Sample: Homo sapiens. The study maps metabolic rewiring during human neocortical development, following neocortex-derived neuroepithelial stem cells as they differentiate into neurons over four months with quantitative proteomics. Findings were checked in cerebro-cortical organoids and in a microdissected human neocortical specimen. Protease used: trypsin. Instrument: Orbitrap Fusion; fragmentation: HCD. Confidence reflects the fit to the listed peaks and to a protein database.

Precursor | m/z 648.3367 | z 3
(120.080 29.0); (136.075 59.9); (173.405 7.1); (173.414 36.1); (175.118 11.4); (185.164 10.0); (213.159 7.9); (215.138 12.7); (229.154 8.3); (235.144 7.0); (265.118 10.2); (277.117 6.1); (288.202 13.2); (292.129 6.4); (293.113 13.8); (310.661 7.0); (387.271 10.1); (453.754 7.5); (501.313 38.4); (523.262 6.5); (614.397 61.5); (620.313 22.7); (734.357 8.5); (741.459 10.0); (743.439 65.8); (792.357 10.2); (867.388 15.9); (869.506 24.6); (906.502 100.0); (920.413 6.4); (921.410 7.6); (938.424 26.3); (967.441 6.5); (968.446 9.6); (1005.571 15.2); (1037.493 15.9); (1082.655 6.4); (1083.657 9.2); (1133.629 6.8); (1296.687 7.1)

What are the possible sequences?
ELFEQYGAVYEINVLR
Est. probability: 99%
Could also be: none

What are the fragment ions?
175.118	y1
288.202	y2
387.271	y3
501.313	y4
614.397	y5
743.439	y6
906.502	y7
453.754	y7++
1005.571	y8
1133.629	y10
1296.687	y11
867.388	b7
938.424	b8
1037.493	b9
792.357	b6-H2O
920.413	b8-H2O
215.138	a2
185.164	int(VL-CO)
213.159	int(VL)
265.118	int(YE-CO)
277.117	int(FE)
292.129	int(QY)
293.113	int(YE)
120.080	imm. F
136.075	imm. Y